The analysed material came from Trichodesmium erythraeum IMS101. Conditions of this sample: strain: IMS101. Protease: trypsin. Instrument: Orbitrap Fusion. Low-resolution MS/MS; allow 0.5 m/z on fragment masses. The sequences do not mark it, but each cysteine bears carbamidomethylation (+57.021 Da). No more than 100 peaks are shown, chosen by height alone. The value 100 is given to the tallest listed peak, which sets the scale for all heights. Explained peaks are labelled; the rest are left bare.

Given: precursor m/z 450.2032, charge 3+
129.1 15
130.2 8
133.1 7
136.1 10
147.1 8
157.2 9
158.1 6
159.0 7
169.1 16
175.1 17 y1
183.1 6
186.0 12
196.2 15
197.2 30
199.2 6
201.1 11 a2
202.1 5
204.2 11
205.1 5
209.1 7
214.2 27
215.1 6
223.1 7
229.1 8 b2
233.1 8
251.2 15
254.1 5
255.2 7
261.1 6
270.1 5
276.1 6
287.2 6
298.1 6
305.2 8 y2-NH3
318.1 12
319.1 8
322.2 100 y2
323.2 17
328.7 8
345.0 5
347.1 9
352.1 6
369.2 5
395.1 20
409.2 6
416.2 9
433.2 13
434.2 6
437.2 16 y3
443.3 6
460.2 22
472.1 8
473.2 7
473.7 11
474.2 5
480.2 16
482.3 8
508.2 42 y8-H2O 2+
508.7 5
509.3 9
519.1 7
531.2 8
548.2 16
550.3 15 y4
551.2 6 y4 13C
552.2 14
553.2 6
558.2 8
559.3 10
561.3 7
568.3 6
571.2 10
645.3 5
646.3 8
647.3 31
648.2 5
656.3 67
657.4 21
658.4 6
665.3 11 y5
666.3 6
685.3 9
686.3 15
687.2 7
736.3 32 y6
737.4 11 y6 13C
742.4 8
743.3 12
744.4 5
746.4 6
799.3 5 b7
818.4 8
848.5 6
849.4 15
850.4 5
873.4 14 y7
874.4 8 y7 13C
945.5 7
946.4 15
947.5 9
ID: LDSCHADLDFR
Estimated probability: 99%
PTMs: only the fixed ones
Chemical formula: C56H85N17O20S
Error: +0.0 ppm
Matched intensity: 26%
Cleavages seen: 8 of 10
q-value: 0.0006
Protein match: Sulfatase-modifying factor enzyme domain-containing protein (Tery_0090, Q11A78)
Precursor neutral mass: 1347.588 Da
Order taken from the database: L1-D2, S3-C4